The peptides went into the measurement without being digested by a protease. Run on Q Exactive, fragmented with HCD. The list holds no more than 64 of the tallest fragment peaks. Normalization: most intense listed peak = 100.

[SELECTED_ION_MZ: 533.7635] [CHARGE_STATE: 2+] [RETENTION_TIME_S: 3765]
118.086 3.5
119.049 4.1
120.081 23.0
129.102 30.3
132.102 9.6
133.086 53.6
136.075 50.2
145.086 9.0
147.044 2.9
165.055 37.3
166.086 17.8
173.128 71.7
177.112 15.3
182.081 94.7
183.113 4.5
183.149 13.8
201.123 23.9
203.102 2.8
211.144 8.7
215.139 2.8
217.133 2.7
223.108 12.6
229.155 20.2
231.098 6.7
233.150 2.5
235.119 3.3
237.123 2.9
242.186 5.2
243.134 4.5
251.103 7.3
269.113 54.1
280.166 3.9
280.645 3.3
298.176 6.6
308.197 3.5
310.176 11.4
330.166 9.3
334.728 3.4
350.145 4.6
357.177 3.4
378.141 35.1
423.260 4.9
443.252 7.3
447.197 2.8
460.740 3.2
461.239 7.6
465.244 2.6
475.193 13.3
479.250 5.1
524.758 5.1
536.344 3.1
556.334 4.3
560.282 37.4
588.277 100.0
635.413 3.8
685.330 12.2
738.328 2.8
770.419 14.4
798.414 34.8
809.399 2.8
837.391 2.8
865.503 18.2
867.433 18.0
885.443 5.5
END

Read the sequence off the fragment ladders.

The precursor at m/z 533.7635 with charge 2+ has a neutral mass of 1065.512 Da.

y ions read from the C-terminal end; the starting point is water plus a proton (19.018):
y1 182.081: +163.063 = Y
y2 269.113: +87.032 = S
y4 479.250: +210.137 = maybe L/I + P; order not shown
From: last y ion; to: whole peptide (MH+); difference: 587.27 = a stretch that the mass alone does not identify

b ladder, starting at 1.007 for a proton, read from the N-terminus:
b ion 378.141: +377.134 = a stretch that the mass alone does not identify
b ion 475.193: +97.052 = P
b ion 588.277: +113.084 = L/I
b ion 685.330: +97.053 = P
b ion 798.414: +113.084 = L/I
b ion 885.443: +87.029 = S
The whole peptide (MH+ - H2O) lies 163.07 above the last b ion, matching Y

From these steps alone: [377.134 Da]PLPLSY. L is written for L/I.

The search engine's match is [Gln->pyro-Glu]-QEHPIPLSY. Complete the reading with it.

377.134: [Gln->pyro-Glu]-QEH, 377.134 by calculation
Calculated mass 1065.513 Da; observed 1065.512 Da.

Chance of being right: 99%
Fragment matches: [(136.075, "Imm-Y"), (173.128, "LS-CO internal"), (182.081, "y1"), (183.113, "LS-H2O internal"), (183.149, "PI-CO internal"), (201.123, "LS internal"), (211.144, "PI internal"), (235.119, "HP internal"), (251.103, "y2-H2O"), (269.113, "y2"), (280.166, "PLS-H2O internal"), (298.176, "PLS internal"), (308.197, "PIP internal"), (350.145, "a3"), (378.141, "b3"), (447.197, "a4"), (461.239, "y4-H2O"), (475.193, "b4"), (479.250, "y4"), (524.758, "p-H2O++"), (560.282, "a5"), (588.277, "b5"), (685.330, "b6"), (770.419, "a7"), (798.414, "b7"), (867.433, "b8-H2O"), (885.443, "b8")]